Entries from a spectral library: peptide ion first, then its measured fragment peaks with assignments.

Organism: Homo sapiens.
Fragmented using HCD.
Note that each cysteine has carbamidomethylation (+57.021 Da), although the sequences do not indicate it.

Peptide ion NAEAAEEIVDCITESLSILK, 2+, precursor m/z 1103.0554
102.055	9	imm(E)
136.075	8	?
158.092	12	a2
186.087	65	b2
201.102	13	?
216.485	7	?
249.672	9	?
315.128	37	b3
386.165	42	b4
401.161	9	?
412.186	9	?
440.179	14	b5-NH3
457.203	15	b5
460.311	15	y4
541.217	8	?
586.242	29	b6
660.423	17	y6
715.285	36	b7
828.379	10	b8
1163.615	15	y10
1278.661	100	y11
1279.638	31	?
1377.724	95	y12
1490.792	42	y13
1619.829	34	y14
1748.852	48	?
1819.934	28	y16
1890.942	17	y17
2009.216	12	?
Probability: 0.99

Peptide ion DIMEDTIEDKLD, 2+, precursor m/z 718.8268
102.055	2	imm(E)
104.053	27	imm(M)
120.081	7	?
129.102	32	?
134.045	3	y1
136.076	4	?
141.102	4	?
147.113	4	?
156.102	5	?
175.119	2	?
183.113	4	?
187.144	3	int. TI-CO
188.073	3	?
201.123	100	a2
215.139	3	int. TI
217.082	4	int. DT
226.118	7	?
229.118	40	b2
233.096	9	int. ME-CO
243.134	4	int. IE
244.091	3	?
244.129	11	int. DK
245.076	3	int. ED
247.129	3	y2
260.141	7	?
261.091	16	int. ME
288.142	3	?
312.156	6	int. DTI-H2O
315.135	5	?
328.113	4	int. EDT-H2O
330.165	3	int. DTI
337.149	5	?
346.124	5	int. EDT
355.160	3	int. EDK-H2O
357.210	3	y3-H2O
358.159	4	int. IED
360.156	6	b3
373.171	6	int. EDK
375.222	9	y3
376.117	11	int. MED
441.198	4	?
459.151	4	?
459.209	5	int. EDTI
468.244	6	?
474.200	5	?
477.166	4	int. MEDT
486.259	6	?
490.254	8	y4
572.233	2	?
587.290	2	?
601.278	5	y5-H2O
619.294	8	y5
655.359	2	?
687.260	2	b6-H2O
732.367	3	y6
797.402	2	?
815.406	4	y7-H2O
833.417	3	y7
944.445	5	?
948.445	6	y8
1059.475	3	y9-H2O
1075.491	3	?
1077.508	6	y9
1208.521	4	y10
Probability: 0.99

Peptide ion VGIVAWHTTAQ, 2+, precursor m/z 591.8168
101.071	27	imm(Q)
102.055	24	?
110.072	100	imm(H)
120.081	83	?
129.102	85	a2
130.050	59	y1-NH3
130.087	20	?
136.076	58	?
141.102	16	?
143.118	40	?
145.097	15	?
147.076	77	y1
147.113	20	?
157.097	34	b2
159.091	21	imm(W)
171.113	18	?
173.128	11	?
175.119	50	?
185.165	32	?
195.087	11	?
200.139	12	?
207.113	62	?
218.114	29	y2
221.104	14	?
225.160	22	?
239.115	37	?
270.181	75	b3
285.010	32	?
299.061	13	?
324.146	41	?
341.217	16	int. GIVA
355.070	45	?
393.186	11	?
395.183	38	int. AWH
411.200	13	int. HTTA
416.260	15	?
425.191	12	int. WHT
466.254	15	?
494.251	14	int. VAWH
496.228	18	int. AWHT
529.343	15	?
539.258	28	y5-H2O
555.309	19	?
557.267	54	y5
579.264	21	?
583.307	12	prec-NH3^2
595.293	16	?
597.278	13	?
600.383	36	?
639.776	19	?
650.305	21	?
668.316	15	?
671.418	26	?
678.333	13	?
725.329	11	y6-H2O
743.346	18	y6
749.368	18	?
767.379	15	?
770.821	15	?
796.372	12	y7-H2O
814.381	26	y7
882.420	12	?
900.428	11	?
913.460	19	y8
Probability: 0.99

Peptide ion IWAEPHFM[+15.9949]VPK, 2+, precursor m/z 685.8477
110.071	4	imm(H)
120.081	6	imm(F)
129.102	12	y1-H2O
130.065	11	?
136.075	12	?
141.102	56	?
147.112	4	y1
159.091	14	imm(W)
187.086	14	?
187.106	4	?
191.106	3	?
215.103	3	?
219.101	38	?
226.155	5	y2-H2O
235.119	4	int. PH
242.148	3	?
244.165	35	y2
253.117	20	?
254.149	14	?
258.123	5	int. WA
272.176	54	a2
279.097	4	?
284.006	3	?
300.170	76	b2
313.477	3	?
348.275	3	?
354.166	4	?
356.072	4	?
359.027	5	?
371.208	35	b3
382.161	32	?
387.163	15	int. WAE
430.088	4	?
436.227	26	y7^2
453.198	6	?
471.212	94	?
490.265	13	y4
491.742	6	y8-H2O^2
500.248	7	b4
529.225	4	int. PHFM[+15.9949]
536.267	6	y9^2
564.289	6	?
571.313	4	?
600.295	6	?
620.794	4	y10-NH3^2
621.291	5	y10-NH3^2+i
628.297	26	?
629.301	35	y10^2
637.337	13	y5
654.354	5	?
740.337	3	?
774.397	4	y6
807.450	28	y7-CH4SO
828.366	15	?
871.449	100	y7
873.448	5	?
936.493	5	y8-CH4SO
982.470	5	y8-H2O
1000.491	14	y8
1007.531	25	y9-CH4SO
1009.513	4	?
1071.530	62	y9
1127.536	4	b9
1395.636	4	?
Probability: 0.99